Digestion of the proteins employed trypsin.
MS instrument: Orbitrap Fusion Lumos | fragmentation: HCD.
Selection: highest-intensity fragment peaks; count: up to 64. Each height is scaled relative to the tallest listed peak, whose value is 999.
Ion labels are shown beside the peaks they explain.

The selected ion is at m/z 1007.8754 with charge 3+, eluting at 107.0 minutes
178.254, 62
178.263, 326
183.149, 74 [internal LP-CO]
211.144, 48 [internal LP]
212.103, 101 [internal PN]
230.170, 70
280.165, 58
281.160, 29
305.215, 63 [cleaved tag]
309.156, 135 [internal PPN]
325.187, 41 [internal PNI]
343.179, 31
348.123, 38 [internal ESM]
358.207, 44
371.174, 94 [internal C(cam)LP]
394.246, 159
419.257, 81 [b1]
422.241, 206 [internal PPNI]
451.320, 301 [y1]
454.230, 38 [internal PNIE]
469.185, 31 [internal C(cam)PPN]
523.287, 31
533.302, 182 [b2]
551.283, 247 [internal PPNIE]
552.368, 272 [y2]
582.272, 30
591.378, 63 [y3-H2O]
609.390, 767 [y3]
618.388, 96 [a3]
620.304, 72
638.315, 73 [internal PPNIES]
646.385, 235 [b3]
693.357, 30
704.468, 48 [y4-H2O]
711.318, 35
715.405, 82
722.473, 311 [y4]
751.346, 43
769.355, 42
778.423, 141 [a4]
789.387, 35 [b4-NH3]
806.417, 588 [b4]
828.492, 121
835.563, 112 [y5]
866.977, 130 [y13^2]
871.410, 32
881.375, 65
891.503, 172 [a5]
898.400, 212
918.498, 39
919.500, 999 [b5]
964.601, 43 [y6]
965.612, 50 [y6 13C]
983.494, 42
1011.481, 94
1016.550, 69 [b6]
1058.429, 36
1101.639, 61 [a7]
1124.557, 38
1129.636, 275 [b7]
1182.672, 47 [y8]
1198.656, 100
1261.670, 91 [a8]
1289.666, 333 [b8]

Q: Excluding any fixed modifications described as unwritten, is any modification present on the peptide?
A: Yes. Mods: a TMTpro tag on the N-terminus, carbamidomethylation on C4, carbamidomethylation on C8 and a TMTpro tag on K21.

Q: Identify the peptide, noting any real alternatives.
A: (tmtpro)-NNLC(cam)LPIC(cam)PPNIESMEILGTK(tmtpro)
Posterior probability: 99%